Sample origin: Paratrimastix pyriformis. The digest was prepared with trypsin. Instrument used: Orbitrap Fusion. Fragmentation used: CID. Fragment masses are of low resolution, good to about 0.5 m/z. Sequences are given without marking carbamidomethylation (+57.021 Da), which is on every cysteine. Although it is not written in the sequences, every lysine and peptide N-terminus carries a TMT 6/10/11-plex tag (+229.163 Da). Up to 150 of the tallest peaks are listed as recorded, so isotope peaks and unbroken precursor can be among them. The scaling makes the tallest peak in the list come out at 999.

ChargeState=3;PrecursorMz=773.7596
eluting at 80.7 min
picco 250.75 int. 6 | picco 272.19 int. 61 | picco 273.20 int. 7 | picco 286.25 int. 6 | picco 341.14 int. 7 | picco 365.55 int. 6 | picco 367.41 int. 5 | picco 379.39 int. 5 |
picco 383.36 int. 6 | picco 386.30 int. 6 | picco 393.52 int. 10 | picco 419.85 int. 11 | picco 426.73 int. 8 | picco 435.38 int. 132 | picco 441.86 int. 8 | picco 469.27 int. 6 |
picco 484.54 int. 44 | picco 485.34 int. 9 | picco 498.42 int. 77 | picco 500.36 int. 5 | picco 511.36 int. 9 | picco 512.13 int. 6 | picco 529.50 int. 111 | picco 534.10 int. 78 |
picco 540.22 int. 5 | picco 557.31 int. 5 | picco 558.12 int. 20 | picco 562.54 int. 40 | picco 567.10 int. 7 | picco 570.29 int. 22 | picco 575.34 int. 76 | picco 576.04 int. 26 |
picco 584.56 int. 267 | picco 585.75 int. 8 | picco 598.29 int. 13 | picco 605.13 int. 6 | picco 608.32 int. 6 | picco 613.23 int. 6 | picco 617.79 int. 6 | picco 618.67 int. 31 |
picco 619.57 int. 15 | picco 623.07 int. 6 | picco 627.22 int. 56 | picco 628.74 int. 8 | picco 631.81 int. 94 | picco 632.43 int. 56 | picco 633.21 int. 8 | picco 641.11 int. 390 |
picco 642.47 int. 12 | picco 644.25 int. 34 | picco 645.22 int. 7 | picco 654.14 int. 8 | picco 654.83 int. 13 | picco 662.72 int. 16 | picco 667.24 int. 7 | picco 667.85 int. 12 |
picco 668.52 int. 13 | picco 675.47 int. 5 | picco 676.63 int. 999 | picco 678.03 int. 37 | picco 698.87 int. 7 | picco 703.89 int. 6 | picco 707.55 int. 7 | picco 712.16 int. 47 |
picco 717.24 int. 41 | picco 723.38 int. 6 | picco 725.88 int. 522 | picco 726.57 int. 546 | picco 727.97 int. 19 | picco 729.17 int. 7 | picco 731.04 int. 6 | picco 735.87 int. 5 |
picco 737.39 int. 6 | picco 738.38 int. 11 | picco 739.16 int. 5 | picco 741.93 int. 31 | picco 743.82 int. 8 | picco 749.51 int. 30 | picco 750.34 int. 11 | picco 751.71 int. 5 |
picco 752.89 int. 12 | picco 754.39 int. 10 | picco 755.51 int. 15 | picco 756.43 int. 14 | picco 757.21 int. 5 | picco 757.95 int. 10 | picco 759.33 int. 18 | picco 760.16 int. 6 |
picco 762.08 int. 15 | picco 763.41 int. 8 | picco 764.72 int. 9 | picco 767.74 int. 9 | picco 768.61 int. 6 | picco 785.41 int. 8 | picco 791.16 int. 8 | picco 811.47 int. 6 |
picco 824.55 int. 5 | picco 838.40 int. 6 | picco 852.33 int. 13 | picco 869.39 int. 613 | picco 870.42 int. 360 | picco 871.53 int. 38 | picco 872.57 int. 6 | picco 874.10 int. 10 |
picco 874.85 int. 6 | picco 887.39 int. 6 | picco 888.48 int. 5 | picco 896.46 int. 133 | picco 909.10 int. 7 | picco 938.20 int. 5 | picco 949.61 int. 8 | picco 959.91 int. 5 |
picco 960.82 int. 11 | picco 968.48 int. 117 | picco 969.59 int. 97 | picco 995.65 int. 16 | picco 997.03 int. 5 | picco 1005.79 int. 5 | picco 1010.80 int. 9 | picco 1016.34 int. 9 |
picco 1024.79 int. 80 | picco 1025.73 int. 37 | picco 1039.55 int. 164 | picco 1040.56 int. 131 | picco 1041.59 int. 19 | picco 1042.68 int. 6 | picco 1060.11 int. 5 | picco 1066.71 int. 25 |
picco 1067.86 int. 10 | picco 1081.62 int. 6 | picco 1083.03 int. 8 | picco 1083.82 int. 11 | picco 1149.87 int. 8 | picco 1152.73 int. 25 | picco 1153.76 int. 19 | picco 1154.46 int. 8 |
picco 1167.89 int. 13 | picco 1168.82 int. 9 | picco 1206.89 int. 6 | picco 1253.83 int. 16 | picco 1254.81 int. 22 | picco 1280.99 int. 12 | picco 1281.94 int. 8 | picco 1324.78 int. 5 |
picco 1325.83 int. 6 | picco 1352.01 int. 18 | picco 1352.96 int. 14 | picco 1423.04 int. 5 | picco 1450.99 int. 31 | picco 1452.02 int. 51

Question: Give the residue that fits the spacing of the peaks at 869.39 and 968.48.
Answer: gap=99.09; residue=valine (V); residue mass=99.07

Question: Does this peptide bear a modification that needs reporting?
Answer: No.

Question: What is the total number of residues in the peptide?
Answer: Residue count: 19.

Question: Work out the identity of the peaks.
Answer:
272.19  y2+ +PR
644.25  y5+ +DQE
869.39  y7+ +PQ
435.38  y7++
968.48  y8+ +V
1039.55  y9+ +A
1152.73  y10+ +I
498.42  b7++
1066.71  b8+ +A
534.10  b8++
584.56  b9++ +T
641.11  b10++ +I
676.63  b11++ +A
1450.99  b12+ +V
725.88  b12++
896.46  b15++ +PQD
1024.79  b17++ +QE
575.34  b9-H2O++
631.81  b10-H2O++
645.22  y5+ isotope
870.42  y7+ isotope
1040.56  y9+ isotope
1067.86  b8+ isotope
1153.76  y10+ isotope

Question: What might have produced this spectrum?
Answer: RNPSTPLATIAVPQDQEPR, probability 99%

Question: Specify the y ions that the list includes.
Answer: y2, y5, y7, y8, y9 and y10.